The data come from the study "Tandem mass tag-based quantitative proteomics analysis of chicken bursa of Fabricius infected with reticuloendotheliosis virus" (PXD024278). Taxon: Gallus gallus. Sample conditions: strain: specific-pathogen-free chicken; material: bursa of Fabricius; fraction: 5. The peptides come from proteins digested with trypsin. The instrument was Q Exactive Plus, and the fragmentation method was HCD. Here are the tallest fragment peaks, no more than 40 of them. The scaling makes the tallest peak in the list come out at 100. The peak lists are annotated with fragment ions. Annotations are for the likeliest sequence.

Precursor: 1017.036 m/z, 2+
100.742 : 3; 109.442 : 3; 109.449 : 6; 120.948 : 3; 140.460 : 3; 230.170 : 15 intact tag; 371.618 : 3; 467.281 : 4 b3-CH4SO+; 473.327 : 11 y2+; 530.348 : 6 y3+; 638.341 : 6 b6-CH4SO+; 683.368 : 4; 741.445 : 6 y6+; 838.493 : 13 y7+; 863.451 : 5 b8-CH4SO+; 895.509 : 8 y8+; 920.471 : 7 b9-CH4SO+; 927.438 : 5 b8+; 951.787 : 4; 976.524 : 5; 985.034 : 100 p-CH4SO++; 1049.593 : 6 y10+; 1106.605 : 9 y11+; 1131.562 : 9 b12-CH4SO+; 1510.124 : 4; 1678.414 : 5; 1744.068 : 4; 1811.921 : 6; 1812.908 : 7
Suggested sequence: (+229.16)-GPM(+15.99)GGGPQGPGGPPGGGPK(+229.16) (probable)
PTMs: a TMT 6/10/11-plex tag on the N-terminus, oxidation on M3 and a TMT 6/10/11-plex tag on K19 | Calculated mass: 2032.0566 Da | Share of listed intensity explained: 78% | Protein: Splicing factor proline and glutamine rich (SFPQ, A0A1D5P8I3) | Residues: 46-64 | Species: Gallus gallus | Stretches of unproven order: G1-Q8, P10-G11, P14-G16, P18-K19